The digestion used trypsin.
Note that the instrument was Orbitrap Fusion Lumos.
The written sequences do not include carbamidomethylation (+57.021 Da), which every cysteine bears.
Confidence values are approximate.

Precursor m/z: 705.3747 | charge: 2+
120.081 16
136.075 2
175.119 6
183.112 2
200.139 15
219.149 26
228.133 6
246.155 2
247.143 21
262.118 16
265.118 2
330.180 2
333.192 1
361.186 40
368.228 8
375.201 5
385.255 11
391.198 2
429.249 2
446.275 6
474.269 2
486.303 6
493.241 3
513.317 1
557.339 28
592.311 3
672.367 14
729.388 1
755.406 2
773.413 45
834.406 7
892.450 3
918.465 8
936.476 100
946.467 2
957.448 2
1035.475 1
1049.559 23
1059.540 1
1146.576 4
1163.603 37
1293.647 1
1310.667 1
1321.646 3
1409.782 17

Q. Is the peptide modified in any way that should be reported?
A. Nope.

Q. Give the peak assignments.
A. 175.119 (y1 +R) | 385.255 (y3 +PL) | 486.303 (y4 +T) | 557.339 (y5 +A) | 672.367 (y6 +D) | 773.413 (y7 +T) | 936.476 (y8 +Y) | 1049.559 (y9 +I) | 1163.603 (y10 +N) | 1310.667 (y11 +F) | 247.143 (b2 +VF) | 361.186 (b3 +N) | 474.269 (b4 +I) | 368.228 (y3-NH3) | 755.406 (y7-H2O) | 918.465 (y8-H2O) | 1146.576 (y10-NH3) | 1293.647 (y11-NH3) | 219.149 (a2) | 333.192 (a3) | 446.275 (a4) | 200.139 (NI-CO internal) | 228.133 (NI internal) | 262.118 (FN internal) | 265.118 (YT internal) | 375.201 (FNI internal) | 391.198 (NIY internal) | 120.081 (Imm-F) | 136.075 (Imm-Y)

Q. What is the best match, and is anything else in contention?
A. VFNIYTDATPLR
Certainty: 99%

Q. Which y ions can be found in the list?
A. y1, y3, y4, y5, y6, y7, y8, y9, y10 and y11.

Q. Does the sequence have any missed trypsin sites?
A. Missed cleavages: none.